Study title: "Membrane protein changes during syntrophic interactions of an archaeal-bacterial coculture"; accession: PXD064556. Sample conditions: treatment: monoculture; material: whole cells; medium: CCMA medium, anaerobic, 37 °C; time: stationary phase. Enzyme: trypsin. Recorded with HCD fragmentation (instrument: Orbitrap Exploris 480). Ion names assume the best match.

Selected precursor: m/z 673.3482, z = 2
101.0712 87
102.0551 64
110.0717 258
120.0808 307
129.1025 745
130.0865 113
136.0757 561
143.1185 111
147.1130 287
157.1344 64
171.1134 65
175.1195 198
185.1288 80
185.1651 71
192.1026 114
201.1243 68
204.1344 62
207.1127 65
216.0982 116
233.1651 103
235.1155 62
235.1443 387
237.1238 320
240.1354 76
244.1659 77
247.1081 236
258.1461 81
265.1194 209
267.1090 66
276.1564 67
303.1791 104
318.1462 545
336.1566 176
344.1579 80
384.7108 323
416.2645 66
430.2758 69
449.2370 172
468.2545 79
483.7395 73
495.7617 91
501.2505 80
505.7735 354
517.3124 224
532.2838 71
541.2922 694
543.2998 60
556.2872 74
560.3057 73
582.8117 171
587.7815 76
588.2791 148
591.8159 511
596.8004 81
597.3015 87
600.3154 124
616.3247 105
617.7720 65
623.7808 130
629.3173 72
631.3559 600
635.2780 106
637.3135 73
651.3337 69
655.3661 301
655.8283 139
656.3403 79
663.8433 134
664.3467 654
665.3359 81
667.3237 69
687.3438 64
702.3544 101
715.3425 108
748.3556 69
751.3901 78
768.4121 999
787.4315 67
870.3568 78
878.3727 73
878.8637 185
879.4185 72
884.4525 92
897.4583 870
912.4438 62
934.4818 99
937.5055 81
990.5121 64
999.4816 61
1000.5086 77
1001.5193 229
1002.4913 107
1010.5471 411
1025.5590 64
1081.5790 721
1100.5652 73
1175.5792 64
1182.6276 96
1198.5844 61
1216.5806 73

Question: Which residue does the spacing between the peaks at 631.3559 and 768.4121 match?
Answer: The step is 137.0562; histidine (H) has residue mass 137.0589 and matches it.

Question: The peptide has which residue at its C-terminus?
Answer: A (alanine).

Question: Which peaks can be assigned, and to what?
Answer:
102.06	Imm-E
110.07	Imm-H
136.08	Imm-Y
157.13	int. AL-CO
185.13	int. AL
216.10	int. NT
237.12	a2+
247.11	b2-H2O+
265.12	b2+
267.11	int. EH
303.18	y3+
318.15	b3-H2O+
336.16	b3+
384.71	y7++
416.26	y4+
449.24	b4+
505.77	y9++
517.31	y5+
532.28	y10-H2O++
541.29	y10++
582.81	y11-H2O++
591.82	y11++
600.32	b10++
631.36	y6+
664.35	p-H2O++
687.34	a6+
715.34	b6+
751.39	y7-NH3+
768.41	y7+
897.46	y8+
1010.55	y9+
1081.58	y10+
1182.63	y11+

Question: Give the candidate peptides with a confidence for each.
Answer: YTALEHNTIRGA (99%)

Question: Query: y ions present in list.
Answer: y3, y4, y5, y6, y7, y8, y9, y10 and y11.

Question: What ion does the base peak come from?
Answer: m/z 768.4121 is y7+: the last 7 residues (HNTIRGA), charge 1+.